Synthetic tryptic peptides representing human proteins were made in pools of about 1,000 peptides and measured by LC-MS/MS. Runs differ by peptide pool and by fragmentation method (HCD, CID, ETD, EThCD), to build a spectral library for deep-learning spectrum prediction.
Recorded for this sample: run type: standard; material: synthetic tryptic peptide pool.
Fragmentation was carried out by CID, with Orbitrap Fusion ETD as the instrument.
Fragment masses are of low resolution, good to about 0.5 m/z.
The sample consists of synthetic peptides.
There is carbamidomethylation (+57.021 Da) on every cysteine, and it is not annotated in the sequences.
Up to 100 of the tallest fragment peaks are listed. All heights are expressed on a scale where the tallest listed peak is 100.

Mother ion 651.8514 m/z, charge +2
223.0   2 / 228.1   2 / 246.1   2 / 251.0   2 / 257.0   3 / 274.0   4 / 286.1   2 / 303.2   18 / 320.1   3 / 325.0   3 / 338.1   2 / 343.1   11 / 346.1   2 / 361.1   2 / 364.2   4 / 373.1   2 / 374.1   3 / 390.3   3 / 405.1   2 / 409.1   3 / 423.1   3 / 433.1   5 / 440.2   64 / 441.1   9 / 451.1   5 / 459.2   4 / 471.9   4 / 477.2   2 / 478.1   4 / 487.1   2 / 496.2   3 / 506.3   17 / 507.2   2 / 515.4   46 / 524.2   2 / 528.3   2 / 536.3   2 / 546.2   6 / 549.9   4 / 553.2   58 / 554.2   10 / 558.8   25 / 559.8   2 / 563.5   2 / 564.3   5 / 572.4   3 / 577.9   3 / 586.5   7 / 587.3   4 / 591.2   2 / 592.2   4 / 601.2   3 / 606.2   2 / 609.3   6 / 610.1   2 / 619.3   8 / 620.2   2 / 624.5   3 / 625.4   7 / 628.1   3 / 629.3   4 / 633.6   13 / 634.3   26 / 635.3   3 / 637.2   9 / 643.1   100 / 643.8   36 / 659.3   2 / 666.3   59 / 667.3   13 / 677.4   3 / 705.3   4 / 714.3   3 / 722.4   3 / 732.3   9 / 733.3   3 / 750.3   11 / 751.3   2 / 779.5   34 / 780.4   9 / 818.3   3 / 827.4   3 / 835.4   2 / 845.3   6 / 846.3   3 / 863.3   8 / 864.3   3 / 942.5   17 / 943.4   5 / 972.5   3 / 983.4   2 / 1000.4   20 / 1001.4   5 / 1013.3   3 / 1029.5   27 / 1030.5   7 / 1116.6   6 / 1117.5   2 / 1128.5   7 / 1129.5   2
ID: WSSYLLIHQR
Match confidence: 0.99
Mods: none; Chemical formula: C61H91N17O15; Error: +0.1 ppm; Matched intensity: 76%; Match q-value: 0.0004; Observed mass: 1301.688 Da; Order not fixed by the main ion series: none
Fragment assignments: 274.0 = b2+, 286.1 = y2-NH3+, 303.2 = y2+, 343.1 = b3-H2O+, 361.1 = b3+, 423.1 = y3-NH3+, 440.2 = y3+, 441.1 = y3+ iso1, 496.2 = a4+, 506.3 = y8-H2O++ or b4-H2O+, 515.4 = y8++, 524.2 = b4+, 553.2 = y4+, 554.2 = y4+ iso1, 558.8 = y9++, 619.3 = b5-H2O+, 620.2 = b5-H2O+ iso1, 637.2 = b5+, 643.1 = prec-H2O++, 643.8 = prec-NH3++, 666.3 = y5+, 667.3 = y5+ iso1, 732.3 = b6-H2O+, 733.3 = b6-H2O+ iso1, 750.3 = b6+, 751.3 = b6+ iso1, 779.5 = y6+, 780.4 = y6+ iso1, 835.4 = a7+, 845.3 = b7-H2O+, 846.3 = b7-H2O+ iso1, 863.3 = b7+, 864.3 = b7+ iso1, 942.5 = y7+, 943.4 = y7+ iso1, 1000.4 = b8+, 1001.4 = b8+ iso1, 1029.5 = y8+, 1030.5 = y8+ iso1, 1116.6 = y9+, 1117.5 = y9+ iso1, 1128.5 = b9+, 1129.5 = b9+ iso1